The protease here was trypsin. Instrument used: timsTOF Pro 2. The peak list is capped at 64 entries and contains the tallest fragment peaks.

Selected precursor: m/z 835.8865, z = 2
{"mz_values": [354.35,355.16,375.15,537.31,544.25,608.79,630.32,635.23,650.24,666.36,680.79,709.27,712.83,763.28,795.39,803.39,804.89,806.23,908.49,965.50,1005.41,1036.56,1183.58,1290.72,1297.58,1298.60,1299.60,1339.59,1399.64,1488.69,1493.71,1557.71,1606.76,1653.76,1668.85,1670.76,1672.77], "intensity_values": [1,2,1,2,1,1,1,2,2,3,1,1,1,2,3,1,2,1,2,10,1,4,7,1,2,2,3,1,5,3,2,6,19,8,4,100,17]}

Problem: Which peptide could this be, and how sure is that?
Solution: (+42.01)-AASTDM(+15.99)AGLEESFRK
Match probability: 0.99

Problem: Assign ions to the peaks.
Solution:
| m/z | ion |
|---|---|
| 355.16 | b(4)-H2O |
| 375.15 | int. ASTD |
| 537.31 | y(4) |
| 635.23 | b(6) |
| 666.36 | y(5) |
| 763.28 | b(8) |
| 795.39 | y(6) |
| 908.49 | y(7) |
| 965.50 | y(8) |
| 1005.41 | b(10) |
| 1036.56 | y(9) |
| 1183.58 | y(10) |
| 1298.60 | y(11) |
| 1299.60 | y(11)+i |
| 1399.64 | y(12) |
| 1493.71 | y(14)-CH4SO |
| 1557.71 | y(14) |
| 1670.76 | p |

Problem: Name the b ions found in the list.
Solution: b6, b8 and b10.

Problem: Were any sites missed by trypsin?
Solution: missed=1; after R14.